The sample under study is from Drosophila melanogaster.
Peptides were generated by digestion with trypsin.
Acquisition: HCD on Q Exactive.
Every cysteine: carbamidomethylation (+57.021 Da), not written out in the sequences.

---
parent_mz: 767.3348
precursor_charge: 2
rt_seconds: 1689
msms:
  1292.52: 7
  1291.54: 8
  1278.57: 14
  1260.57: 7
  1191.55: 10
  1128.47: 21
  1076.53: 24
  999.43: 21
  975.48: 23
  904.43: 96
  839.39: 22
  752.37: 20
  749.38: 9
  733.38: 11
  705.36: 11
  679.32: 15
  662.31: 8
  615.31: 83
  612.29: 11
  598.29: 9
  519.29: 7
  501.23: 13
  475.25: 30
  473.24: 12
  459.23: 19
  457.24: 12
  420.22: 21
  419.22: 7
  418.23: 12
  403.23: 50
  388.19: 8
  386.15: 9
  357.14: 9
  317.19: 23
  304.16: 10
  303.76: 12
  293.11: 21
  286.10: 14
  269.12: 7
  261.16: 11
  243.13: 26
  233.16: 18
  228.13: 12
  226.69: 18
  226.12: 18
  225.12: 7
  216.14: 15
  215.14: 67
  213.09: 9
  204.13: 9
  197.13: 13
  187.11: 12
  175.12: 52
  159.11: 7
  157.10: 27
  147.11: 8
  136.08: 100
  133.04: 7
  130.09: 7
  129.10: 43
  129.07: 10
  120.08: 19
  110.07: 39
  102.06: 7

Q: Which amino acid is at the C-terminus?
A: Arginine [R].

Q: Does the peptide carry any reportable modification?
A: No, none to report.

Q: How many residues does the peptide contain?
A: Number of residues: 12.

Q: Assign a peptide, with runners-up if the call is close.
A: {"ELYECSHPDVER": "99%"}

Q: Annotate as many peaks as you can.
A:
imm(Y): 136.08
y(5): 615.31
a(2): 215.14
y(1): 175.12
y(3): 403.23
imm(H): 110.07
b(2): 243.13
y(7): 839.39
internal-YE: 293.11
y(9): 1128.47
y(8): 999.43
y(6): 752.37
y(4)-NH3: 501.23
y(2): 304.16
y(5)-NH3: 598.29
internal-PD: 213.09
y(10): 1291.54
b(3)-H2O: 388.19
imm(C(cam)): 133.04
b(2)-H2O: 225.12
a(1): 102.06
Further peaks fit a co-eluting peptide: GVVSDTAPQCVSSAR/2 at m/z 767.37, with b(2) 157.10, y(4) 420.22, y(5) 519.29, y(6) 679.32, y(8) 904.43, y(11) 1191.55, y(12) 1278.57